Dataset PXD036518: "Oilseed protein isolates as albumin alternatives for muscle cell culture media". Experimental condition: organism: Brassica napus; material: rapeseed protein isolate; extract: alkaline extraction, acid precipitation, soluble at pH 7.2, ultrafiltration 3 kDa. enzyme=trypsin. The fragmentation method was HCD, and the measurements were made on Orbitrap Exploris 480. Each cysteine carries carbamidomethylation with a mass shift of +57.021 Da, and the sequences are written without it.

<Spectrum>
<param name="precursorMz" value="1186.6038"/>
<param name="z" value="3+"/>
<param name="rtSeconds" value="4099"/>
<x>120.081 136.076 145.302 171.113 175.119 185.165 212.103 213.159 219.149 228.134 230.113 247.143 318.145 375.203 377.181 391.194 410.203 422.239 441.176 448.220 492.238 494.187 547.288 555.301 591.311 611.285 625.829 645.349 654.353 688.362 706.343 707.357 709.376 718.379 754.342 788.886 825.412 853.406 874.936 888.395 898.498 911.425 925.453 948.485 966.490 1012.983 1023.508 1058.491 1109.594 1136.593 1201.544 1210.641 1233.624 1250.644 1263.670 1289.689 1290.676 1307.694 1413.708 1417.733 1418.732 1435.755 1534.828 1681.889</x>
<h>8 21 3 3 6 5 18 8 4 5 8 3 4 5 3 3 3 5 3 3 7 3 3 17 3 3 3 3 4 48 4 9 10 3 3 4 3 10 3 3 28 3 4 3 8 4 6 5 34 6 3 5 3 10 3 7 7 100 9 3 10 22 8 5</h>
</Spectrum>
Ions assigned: [(175.119, "y1 +R"), (391.194, "y3 +SE"), (492.238, "y4 +T"), (688.362, "y6 +PV"), (898.498, "y8 +PL"), (1109.594, "y10 +PN"), (555.301, "y10++"), (1210.641, "y11 +T"), (1307.694, "y12 +P"), (654.353, "y12++"), (1435.755, "y13 +Q"), (718.379, "y13++"), (1534.828, "y14 +V"), (1681.889, "y15 +F"), (213.159, "b2 +LV"), (591.311, "b6"), (706.343, "b7 +D"), (853.406, "b8 +F"), (966.490, "b9 +L"), (1023.508, "b10 +G"), (1136.593, "b11 +L"), (1250.644, "b12 +N"), (1413.708, "b13 +Y"), (1289.689, "y12-H2O"), (1290.676, "y12-NH3"), (645.349, "y12-H2O++"), (1417.733, "y13-H2O"), (1418.732, "y13-NH3"), (709.376, "y13-H2O++"), (948.485, "b9-H2O"), (1233.624, "b12-NH3"), (185.165, "a2"), (825.412, "a8"), (171.113, "int(VA)"), (212.103, "int(PN)"), (219.149, "int(FV-CO)"), (228.134, "int(LN)"), (230.113, "int(TQ)"), (247.143, "int(FV)"), (375.203, "int(QFV)"), (377.181, "int(TQF)"), (410.203, "int(PTPN)"), (422.239, "int(PNPL)"), (441.176, "int(NYY)"), (448.220, "int(GLNY)"), (120.081, "Imm-F"), (136.076, "Imm-Y")]
Putative peptide: LVAGSYDFLGLNYYATQFVQPTPNPLPVTSER (almost certain)
Modifications: none
Molecular formula: C165H245N39O49
Theoretical neutral mass: 3556.7878 Da
Error: +0.5 ppm
Bond coverage: 20 of 31